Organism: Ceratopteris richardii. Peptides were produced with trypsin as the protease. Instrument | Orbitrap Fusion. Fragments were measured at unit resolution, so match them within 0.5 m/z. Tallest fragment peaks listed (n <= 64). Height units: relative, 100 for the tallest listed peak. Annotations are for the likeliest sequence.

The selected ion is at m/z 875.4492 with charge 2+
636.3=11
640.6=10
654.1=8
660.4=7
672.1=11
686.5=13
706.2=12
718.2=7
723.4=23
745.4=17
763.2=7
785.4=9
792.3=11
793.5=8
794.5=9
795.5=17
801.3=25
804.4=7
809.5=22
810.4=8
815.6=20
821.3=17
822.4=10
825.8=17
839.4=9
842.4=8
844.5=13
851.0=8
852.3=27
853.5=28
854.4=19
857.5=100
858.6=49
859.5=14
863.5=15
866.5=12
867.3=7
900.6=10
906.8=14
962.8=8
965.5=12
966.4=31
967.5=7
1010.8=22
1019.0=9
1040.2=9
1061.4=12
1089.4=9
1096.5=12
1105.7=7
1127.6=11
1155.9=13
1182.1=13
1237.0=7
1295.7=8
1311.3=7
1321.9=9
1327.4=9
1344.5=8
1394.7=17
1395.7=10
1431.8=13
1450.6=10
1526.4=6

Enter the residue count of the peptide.
17 residues.

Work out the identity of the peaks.
636.3	y(6)
723.4	y(7) +S
852.3	y(8) +E
965.5	y(9) +I
1394.7	y(14)
686.5	b(7)
785.4	b(8) +V
1431.8	b(14)-H2O
866.5	prec-H2O(2+)
1395.7	y(14) isotope

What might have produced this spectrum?
ELISADGVIESTFSPGK, 99%

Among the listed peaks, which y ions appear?
y6, y7, y8, y9 and y14.

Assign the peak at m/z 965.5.
The peak at m/z 965.5 is assigned to y(9), which represents the last 9 residues (IESTFSPGK), charge 1+.

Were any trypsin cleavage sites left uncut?
Missed sites: 0.